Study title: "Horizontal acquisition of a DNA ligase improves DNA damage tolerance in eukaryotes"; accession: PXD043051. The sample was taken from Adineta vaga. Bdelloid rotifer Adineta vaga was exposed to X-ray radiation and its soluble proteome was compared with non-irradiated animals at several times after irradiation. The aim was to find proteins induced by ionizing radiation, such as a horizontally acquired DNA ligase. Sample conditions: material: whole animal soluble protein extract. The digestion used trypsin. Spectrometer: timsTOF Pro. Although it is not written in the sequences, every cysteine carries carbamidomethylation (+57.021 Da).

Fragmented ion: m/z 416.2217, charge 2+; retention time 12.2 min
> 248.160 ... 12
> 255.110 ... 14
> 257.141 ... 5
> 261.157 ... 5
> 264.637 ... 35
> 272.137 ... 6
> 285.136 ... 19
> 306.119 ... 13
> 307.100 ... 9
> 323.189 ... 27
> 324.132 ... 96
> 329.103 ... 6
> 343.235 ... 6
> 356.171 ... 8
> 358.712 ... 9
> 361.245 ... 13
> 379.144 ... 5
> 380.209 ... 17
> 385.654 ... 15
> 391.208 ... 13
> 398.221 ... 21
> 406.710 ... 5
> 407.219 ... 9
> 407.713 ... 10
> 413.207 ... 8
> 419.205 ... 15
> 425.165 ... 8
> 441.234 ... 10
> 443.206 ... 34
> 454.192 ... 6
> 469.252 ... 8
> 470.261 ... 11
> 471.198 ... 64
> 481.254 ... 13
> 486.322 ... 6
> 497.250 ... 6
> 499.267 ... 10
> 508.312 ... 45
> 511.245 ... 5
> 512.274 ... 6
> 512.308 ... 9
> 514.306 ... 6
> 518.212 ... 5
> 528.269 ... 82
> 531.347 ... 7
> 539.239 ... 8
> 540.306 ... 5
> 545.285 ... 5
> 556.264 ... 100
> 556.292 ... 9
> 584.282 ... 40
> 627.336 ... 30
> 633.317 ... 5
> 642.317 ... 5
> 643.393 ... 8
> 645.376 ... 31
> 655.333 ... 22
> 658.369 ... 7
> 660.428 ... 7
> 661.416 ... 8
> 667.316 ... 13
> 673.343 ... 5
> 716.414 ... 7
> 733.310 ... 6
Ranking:
#1 DAHFLTK [98%]
PTMs: none; Calculated mass: 830.4287 Da; Explained intensity: 45%; Bond coverage: 5 of 6; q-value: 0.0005
Ions assigned:
248.16,y2
306.12,b3-H2O
323.19,y5^2+
324.13,b3
343.24,y3-H2O
356.17,int(AHF)
358.71,y6^2+
361.25,y3
398.22,int(HFL)
407.22,p-H2O^2+
407.71,p-NH3^2+
443.21,a4
471.20,b4
499.27,int(HFLT)
508.31,y4
556.29,a5
584.28,b5
645.38,y5
667.32,b6-H2O
716.41,y6